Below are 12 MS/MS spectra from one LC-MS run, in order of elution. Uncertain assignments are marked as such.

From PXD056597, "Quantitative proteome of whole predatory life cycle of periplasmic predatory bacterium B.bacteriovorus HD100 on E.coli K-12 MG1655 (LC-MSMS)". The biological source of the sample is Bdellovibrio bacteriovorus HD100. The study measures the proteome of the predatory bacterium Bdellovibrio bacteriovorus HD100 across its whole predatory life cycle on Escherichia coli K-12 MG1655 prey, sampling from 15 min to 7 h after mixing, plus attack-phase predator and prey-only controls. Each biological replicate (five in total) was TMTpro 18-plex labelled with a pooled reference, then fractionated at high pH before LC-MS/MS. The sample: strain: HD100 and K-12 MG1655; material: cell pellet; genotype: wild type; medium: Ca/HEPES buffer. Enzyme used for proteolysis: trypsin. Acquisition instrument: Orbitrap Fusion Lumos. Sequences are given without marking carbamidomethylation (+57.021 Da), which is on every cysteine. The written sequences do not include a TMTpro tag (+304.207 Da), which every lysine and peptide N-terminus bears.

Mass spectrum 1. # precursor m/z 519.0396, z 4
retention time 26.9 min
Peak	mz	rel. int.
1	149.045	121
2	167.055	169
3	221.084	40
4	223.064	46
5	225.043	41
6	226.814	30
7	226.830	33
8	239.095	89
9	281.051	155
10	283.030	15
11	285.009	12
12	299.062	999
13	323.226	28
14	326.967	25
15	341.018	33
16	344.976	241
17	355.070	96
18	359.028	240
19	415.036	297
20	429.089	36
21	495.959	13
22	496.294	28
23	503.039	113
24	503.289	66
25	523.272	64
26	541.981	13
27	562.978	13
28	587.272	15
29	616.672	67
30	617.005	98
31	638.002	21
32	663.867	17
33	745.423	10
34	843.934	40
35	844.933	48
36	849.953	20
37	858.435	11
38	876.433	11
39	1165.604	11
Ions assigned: none
Matches: unknown
Measured neutral mass: 2072.129 Da

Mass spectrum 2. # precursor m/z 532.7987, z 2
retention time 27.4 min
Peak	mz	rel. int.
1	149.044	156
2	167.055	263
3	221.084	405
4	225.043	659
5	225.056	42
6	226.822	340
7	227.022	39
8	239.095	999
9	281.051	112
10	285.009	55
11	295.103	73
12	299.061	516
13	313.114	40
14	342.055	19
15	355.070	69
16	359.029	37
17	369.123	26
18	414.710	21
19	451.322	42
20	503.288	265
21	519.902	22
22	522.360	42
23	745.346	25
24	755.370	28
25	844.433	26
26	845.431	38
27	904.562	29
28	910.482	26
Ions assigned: none
Matches: no reliable match
Measured neutral mass: 1063.583 Da

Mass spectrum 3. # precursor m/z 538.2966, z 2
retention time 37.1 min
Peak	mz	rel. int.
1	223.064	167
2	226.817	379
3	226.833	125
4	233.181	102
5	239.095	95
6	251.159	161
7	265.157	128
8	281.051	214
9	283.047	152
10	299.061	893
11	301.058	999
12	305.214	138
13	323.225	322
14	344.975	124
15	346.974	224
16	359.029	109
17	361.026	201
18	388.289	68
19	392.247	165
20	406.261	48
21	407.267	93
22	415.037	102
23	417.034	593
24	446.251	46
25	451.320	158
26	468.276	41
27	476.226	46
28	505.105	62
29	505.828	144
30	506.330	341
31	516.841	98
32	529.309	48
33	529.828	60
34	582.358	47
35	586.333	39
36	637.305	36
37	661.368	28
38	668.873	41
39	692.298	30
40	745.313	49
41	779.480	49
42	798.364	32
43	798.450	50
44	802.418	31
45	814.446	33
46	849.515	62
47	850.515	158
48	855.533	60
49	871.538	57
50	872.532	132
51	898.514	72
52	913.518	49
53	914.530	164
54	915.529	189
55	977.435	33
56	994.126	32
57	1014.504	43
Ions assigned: none
Matches: no peptide assigned
Measured neutral mass: 1074.579 Da

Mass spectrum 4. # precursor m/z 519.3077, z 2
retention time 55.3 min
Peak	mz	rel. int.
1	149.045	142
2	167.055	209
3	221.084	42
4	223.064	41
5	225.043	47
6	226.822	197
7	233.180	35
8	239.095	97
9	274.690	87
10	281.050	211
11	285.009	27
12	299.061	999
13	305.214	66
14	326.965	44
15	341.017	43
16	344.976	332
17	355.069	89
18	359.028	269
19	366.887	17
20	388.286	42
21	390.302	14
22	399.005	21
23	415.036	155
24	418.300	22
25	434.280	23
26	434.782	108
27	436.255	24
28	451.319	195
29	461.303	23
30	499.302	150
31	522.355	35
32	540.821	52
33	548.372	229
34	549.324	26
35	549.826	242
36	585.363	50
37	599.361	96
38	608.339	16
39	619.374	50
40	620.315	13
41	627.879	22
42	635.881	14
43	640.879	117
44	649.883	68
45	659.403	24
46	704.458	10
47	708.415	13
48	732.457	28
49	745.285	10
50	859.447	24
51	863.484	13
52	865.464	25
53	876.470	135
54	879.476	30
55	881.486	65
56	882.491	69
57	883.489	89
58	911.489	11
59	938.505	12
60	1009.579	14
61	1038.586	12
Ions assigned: {"y6": 620.315, "b1 +L": 418.300, "b4 +SGG": 619.374, "b5 +L": 732.457, "b6 +M": 863.484, "a1": 390.302, "a5": 704.458, "whole tag": 305.214}
Matches:
1. LSGGLMR 55%
Measured neutral mass: 1036.601 Da

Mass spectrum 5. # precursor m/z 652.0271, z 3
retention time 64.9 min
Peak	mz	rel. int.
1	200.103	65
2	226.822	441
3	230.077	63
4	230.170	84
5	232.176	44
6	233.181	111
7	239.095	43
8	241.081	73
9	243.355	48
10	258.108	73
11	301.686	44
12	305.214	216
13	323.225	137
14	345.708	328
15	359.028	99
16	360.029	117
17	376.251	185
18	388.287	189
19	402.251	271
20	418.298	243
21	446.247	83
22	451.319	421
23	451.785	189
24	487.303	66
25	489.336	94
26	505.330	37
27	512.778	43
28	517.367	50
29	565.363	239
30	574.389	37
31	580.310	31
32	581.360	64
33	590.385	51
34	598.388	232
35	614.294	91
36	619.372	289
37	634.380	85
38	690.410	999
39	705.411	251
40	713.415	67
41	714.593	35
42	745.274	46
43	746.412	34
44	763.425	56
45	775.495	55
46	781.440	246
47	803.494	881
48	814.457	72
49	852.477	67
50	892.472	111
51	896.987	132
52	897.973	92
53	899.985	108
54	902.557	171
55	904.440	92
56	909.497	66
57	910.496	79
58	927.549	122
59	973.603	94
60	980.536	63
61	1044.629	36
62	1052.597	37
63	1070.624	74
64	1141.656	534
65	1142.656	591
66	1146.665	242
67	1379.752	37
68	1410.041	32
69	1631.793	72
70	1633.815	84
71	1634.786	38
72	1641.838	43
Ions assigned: none
Matches: unidentified
Measured neutral mass: 1953.059 Da

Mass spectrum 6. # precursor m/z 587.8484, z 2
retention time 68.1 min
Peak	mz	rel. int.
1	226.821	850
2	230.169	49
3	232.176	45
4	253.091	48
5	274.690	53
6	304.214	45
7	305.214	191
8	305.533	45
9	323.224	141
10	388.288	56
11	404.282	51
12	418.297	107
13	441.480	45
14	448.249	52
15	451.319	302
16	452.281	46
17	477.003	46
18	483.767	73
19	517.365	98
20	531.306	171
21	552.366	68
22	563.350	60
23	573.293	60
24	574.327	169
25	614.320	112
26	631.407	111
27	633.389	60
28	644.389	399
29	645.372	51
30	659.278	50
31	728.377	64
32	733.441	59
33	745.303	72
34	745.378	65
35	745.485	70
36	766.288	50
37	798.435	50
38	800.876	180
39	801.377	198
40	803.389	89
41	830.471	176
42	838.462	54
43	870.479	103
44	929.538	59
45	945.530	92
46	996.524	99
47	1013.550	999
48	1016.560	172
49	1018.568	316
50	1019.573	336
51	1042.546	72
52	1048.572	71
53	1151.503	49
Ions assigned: none
Matches: no peptide assigned
Measured neutral mass: 1173.682 Da

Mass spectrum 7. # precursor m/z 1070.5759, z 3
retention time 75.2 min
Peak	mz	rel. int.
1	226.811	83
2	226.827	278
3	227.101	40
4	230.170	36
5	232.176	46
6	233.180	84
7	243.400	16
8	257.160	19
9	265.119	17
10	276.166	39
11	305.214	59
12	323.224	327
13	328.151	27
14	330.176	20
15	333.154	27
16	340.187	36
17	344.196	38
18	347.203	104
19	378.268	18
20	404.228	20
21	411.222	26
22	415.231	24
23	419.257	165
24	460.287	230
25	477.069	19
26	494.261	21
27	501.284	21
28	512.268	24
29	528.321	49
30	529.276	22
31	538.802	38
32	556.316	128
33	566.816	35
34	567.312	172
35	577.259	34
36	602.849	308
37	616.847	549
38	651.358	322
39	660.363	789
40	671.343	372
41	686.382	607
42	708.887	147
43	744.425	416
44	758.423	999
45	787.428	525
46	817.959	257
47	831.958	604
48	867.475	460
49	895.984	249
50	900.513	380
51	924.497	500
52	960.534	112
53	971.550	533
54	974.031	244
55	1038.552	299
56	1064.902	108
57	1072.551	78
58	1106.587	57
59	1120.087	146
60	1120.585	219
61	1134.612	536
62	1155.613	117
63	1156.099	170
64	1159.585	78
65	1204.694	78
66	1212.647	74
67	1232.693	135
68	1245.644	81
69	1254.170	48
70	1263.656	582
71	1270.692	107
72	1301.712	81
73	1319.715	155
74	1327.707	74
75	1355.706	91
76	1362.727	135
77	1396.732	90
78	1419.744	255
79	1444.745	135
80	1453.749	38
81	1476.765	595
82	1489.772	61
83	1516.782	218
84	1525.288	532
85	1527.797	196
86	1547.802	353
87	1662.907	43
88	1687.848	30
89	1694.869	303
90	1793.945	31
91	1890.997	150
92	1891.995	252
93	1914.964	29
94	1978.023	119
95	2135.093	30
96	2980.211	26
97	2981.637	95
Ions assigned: none
Matches: unidentified
Measured neutral mass: 3208.706 Da

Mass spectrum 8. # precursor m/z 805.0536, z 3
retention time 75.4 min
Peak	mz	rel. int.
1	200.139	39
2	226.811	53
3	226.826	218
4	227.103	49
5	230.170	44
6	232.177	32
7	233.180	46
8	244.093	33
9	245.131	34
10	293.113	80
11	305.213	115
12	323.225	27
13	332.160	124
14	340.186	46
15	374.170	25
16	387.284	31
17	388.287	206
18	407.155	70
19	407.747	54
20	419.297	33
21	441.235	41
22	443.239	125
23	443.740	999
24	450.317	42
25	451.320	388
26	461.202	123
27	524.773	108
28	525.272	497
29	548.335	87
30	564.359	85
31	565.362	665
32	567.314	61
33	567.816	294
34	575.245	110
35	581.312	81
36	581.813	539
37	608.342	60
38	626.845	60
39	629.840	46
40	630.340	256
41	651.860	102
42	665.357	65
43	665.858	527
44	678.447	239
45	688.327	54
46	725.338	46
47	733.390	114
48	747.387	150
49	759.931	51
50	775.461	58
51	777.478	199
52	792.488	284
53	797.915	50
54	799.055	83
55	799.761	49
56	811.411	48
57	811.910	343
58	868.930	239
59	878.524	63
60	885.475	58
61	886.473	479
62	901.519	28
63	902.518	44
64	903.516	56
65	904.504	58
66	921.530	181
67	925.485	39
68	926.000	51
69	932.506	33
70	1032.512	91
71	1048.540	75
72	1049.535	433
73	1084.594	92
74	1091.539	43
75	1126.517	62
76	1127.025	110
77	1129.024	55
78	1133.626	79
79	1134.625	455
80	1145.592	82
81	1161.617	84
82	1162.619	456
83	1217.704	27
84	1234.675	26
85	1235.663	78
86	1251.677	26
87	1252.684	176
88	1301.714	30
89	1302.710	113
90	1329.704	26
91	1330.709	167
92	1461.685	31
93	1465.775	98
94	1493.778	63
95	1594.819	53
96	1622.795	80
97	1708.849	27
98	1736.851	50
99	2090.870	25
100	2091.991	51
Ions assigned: none
Matches: not identified
Measured neutral mass: 2412.139 Da
A peptide near this m/z would explain some peaks: RYFDYIPAYENLNK (3+), giving y1 451.320, y2 565.362, y3 678.447, y4 792.488, b4 886.473, y5 921.530, b5 1049.535, y6 1084.594, b6 1162.619, y8 1252.684, b8 1330.709, b9 1493.778, b11 1736.851

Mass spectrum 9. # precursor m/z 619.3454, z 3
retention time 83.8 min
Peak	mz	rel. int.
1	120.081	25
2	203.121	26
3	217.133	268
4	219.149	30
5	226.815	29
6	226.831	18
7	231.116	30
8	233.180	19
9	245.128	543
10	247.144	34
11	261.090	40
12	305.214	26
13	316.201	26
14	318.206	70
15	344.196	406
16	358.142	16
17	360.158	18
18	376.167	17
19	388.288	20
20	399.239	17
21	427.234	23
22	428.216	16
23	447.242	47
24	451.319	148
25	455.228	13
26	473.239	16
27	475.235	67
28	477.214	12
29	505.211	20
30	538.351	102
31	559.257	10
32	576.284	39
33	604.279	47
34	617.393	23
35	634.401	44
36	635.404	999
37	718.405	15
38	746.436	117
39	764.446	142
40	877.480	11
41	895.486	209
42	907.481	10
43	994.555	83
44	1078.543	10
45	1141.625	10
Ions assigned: none
Matches: not identified
Measured neutral mass: 1855.014 Da

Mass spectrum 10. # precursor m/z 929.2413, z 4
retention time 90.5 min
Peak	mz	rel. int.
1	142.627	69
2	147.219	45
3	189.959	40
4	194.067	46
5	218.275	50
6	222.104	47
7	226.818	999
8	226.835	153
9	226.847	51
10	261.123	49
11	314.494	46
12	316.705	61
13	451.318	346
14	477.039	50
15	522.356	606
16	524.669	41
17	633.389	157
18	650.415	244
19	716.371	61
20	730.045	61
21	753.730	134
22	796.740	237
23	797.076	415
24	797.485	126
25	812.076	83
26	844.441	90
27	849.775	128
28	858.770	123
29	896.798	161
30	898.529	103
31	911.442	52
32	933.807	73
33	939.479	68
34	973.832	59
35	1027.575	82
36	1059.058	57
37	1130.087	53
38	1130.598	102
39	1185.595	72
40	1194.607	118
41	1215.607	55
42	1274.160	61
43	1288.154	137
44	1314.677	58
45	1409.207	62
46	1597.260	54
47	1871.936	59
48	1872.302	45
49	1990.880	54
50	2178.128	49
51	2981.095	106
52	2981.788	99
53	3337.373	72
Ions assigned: none
Matches: no peptide assigned
Measured neutral mass: 3712.936 Da

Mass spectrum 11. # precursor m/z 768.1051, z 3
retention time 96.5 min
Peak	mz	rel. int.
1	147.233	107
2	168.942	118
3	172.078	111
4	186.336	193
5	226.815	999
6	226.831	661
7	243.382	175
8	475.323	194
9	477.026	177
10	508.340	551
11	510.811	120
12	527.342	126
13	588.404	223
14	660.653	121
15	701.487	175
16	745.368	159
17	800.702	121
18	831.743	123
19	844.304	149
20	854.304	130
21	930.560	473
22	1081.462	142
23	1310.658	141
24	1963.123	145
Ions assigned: none
Matches: no reliable match
Measured neutral mass: 2301.293 Da

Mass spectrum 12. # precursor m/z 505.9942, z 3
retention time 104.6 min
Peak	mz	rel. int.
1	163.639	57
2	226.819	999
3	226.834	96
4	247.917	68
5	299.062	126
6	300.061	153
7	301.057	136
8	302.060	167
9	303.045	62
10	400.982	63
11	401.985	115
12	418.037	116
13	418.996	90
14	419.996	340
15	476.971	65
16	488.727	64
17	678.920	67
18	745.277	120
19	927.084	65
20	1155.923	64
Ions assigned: none
Matches: no reliable match
Measured neutral mass: 1514.961 Da